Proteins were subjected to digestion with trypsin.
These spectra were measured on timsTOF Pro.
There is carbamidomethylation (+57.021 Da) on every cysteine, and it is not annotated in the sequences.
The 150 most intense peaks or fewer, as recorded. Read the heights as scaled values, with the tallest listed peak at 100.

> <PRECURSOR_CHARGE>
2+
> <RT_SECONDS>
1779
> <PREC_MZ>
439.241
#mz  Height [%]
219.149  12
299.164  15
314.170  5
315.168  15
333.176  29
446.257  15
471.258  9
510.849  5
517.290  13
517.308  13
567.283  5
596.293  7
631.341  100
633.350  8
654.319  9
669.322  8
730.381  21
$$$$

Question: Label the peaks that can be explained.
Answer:
333.176  y3
446.257  y4
517.290  y5
631.341  y6
315.168  y3-18
219.149  a2
314.170  ALE internal

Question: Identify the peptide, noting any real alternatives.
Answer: FVNALEGK - high, 99%